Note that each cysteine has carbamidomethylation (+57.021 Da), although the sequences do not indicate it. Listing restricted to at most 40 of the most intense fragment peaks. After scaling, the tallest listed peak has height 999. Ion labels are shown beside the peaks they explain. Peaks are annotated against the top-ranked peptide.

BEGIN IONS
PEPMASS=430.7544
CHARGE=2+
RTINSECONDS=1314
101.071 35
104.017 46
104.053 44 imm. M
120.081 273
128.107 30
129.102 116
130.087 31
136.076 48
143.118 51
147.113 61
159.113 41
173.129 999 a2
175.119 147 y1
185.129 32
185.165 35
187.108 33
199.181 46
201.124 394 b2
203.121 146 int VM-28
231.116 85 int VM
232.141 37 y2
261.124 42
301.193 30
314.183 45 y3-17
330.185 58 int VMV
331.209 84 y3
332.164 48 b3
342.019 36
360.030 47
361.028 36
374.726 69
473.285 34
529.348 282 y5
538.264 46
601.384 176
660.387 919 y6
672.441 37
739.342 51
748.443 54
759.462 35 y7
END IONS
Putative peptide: TVMVVVGR (98%)
Modifications: none
Explained intensity: 68%
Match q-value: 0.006
Taxon: Homo sapiens

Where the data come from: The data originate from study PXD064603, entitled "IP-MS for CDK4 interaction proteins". organism=Homo sapiens. Flag immunoprecipitation-mass spectrometry was used to find proteins that interact with CDK4, seeking deubiquitinases that control CDK4 stability. HEK-293T cells were transfected with Flag-tagged CDK4 or an empty Flag vector and the anti-Flag pull-downs were compared. Sample details: strain: HEK-293T; material: cells; genotype: Flag empty vector; treatment: anti-Flag immunoprecipitation; time: 48 h after transfection; extract: Flag M2-agarose pull-down, SDS-PAGE. Digest: trypsin. Spectra were recorded on Orbitrap Fusion Lumos using HCD fragmentation.